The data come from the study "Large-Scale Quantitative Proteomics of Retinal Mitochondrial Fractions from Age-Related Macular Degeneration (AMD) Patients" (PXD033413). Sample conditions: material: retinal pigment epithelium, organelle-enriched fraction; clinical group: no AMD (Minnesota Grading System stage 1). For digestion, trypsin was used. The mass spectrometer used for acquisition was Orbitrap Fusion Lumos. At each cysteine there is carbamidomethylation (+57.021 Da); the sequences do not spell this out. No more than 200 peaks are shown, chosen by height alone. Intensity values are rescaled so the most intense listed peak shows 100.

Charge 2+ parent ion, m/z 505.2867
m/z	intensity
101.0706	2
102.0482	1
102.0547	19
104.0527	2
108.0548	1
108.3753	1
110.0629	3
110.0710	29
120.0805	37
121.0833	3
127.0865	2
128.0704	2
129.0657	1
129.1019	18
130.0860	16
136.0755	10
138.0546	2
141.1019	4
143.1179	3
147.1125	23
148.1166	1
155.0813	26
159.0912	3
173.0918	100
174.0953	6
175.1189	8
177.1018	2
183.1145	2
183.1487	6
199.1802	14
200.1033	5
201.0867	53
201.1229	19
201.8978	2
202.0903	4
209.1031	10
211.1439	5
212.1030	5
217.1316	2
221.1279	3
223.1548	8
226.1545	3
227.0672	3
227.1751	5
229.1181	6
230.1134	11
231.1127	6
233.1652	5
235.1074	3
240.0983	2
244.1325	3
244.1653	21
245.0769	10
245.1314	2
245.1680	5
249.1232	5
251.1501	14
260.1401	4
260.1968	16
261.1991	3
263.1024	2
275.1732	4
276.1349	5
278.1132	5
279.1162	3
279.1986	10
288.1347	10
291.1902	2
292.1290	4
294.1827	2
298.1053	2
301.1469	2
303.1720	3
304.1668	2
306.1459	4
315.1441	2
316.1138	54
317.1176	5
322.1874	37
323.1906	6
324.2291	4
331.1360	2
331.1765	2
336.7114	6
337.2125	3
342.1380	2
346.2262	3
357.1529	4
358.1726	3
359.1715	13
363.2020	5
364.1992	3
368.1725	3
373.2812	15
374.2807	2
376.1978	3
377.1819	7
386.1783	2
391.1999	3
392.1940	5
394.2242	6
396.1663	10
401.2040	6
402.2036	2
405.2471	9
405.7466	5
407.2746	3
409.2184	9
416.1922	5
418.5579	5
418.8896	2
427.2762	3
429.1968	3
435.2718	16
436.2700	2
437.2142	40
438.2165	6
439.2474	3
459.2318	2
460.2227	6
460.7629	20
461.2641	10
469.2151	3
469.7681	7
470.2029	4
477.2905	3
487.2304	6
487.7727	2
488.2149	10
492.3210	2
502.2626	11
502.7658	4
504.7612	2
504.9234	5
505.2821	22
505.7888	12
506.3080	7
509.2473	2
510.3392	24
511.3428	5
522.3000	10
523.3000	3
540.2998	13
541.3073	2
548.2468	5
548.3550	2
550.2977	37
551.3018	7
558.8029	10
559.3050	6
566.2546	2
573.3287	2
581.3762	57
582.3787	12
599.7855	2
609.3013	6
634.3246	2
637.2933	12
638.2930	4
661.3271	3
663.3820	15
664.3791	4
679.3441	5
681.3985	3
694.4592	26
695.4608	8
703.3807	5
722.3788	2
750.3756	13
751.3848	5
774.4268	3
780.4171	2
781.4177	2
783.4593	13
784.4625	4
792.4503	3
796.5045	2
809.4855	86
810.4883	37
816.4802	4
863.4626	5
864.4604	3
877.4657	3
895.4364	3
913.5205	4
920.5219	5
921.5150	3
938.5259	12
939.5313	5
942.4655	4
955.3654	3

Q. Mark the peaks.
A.
173.09	a2
809.49	y7
581.38	y5
316.11	b3
201.09	b2
437.21	internal-DIAH
810.49	y7+i
322.19	internal-IAH
110.07	Imm-H
694.46	y6
510.34	y4
147.11	y1
460.76	y8-H2O^2
201.12	internal-DI-CO
102.05	Imm-E
129.10	y1-H2O
260.20	y2
130.09	y1-NH3
435.27	internal-IAHI
373.28	y3
199.18	internal-IL-CO
251.15	internal-HI
750.38	b7
582.38	y5+i
938.53	y8
637.29	b6
209.10	internal-AH
461.26	y8-H2O^2+i
245.08	internal-ED
405.25	y7^2
695.46	y6+i
223.15	internal-HI-CO
469.77	y8^2
323.19	internal-IAH+i
438.22	internal-DIAH+i
401.20	a4
174.10	a2+i
229.12	internal-DI
609.30	a6
920.52	y8-H2O
939.53	y8+i
227.18	internal-IL
751.38	b7+i
405.75	y7^2+i
511.34	y4+i
317.12	b3+i
863.46	b8
202.09	b2+i
638.29	b6+i
261.20	y2+i
227.07	internal-ED-H2O
429.20	b4
864.46	b8+i
722.38	a7
402.20	a4+i
374.28	y3+i
291.19	y5^2
298.11	b3-H2O
148.12	y1+i

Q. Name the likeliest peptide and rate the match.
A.
- AEDIAHILK: 0.99

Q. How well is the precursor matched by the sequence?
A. m/z calculated: 505.2875. Resulting error: -1.5 ppm.